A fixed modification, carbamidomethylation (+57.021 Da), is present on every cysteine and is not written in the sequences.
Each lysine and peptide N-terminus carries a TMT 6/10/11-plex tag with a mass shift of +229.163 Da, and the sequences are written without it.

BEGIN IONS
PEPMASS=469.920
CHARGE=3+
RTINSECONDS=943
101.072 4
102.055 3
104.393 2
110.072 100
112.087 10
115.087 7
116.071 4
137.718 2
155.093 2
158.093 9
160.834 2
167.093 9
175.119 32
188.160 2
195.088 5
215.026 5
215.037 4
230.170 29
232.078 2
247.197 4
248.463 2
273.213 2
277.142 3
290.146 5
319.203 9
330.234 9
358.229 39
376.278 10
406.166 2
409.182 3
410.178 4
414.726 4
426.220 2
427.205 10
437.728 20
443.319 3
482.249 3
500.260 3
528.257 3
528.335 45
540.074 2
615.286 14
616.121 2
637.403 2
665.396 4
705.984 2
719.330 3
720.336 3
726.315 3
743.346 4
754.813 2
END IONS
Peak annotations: immonium Q at 101.072, immonium H at 110.072, immonium R-17 at 112.087, int(GH-28) at 167.093, int(GH) at 195.088, tag ion at 230.170, y2 at 290.146, a1 at 330.234, b1 at 358.229, y3-17 at 410.178, y3 at 427.205, a2 at 443.319, int(STHR) at 482.249, y4 at 528.257, b3 at 528.335, y5 at 615.286, a4 at 637.403, b4 at 665.396, y6-17 at 726.315, y6 at 743.346
Rank 1: QLGHQSTHRD (probable)
Mods: only the fixed ones | Calculated monoisotopic mass: 1406.7218 Da | Share of listed intensity explained: 66% | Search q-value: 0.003 | Protein's organism: Mus musculus | Order not shown by the fragments: L2-G3, R9-D10

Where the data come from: The specimen is from Mus musculus. Conditions of this sample: material: skeletal muscle. Protease for the digest: trypsin. The instrument in this experiment was Q Exactive HF.